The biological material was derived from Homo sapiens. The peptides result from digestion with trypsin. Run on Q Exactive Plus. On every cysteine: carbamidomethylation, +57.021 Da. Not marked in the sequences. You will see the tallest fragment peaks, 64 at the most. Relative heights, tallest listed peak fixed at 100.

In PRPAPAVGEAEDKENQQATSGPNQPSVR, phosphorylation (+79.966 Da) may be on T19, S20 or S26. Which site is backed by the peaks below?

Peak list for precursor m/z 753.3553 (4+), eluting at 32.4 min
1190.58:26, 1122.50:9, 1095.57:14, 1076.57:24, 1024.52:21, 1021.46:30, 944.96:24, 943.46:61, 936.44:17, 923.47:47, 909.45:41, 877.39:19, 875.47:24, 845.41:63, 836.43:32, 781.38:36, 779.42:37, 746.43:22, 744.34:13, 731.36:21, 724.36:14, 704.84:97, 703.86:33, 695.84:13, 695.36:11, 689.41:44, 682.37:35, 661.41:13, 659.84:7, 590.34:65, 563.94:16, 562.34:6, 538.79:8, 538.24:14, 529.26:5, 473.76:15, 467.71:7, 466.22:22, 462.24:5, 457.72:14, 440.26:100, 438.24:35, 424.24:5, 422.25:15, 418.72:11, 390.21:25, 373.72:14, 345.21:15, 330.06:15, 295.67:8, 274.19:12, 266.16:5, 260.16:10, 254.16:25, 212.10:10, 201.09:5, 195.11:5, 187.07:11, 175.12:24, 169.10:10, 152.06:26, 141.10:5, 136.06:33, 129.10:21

The answer is S26, corresponding to PRPAPAVGEAEDKENQQATSGPNQPS(ph)VR. Localization to S26 is in line with y8++ at 467.71, y4 at 538.24 and y7 at 877.39; localization to S20 is not. A modification at S26 accounts for y8++ at 467.71, y4 at 538.24 and y7 at 877.39, whereas one at T19 does not.

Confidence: 99%
Fragment assignments: 141.10 [internal-PA-CO]; 169.10 [internal-PA]; 175.12 [y1]; 187.07 [internal-GE]; 201.09 [internal-EA]; 212.10 [internal-PN]; 254.16 [b2]; 260.16 [b5++]; 274.19 [y2]; 295.67 [b6++]; 345.21 [b7++]; 373.72 [b8++]; 390.21 [y7-H3PO4++]; 418.72 [y8-H3PO4++]; 422.25 [b4]; 438.24 [b9++]; 440.26 [y4-H3PO4]; 462.24 [y9-H3PO4++]; 467.71 [y8++]; 473.76 [b10++]; 538.24 [y4]; 562.34 [a6]; 563.94 [b16+++]; 590.34 [b6]; 659.84 [b13++]; 661.41 [a7]; 682.37 [y6-H3PO4]; 689.41 [b7]; 724.36 [b14++]; 746.43 [b8]; 779.42 [y7-H3PO4]; 781.38 [b15++]; 836.43 [y8-H3PO4]; 845.41 [b16++]; 875.47 [b9]; 877.39 [y7]; 909.45 [b17++]; 923.47 [y9-H3PO4]; 936.44 [b18-NH3++]; 944.96 [b18++]; 1024.52 [y10-H3PO4]; 1122.50 [y10]; 1190.58 [b12]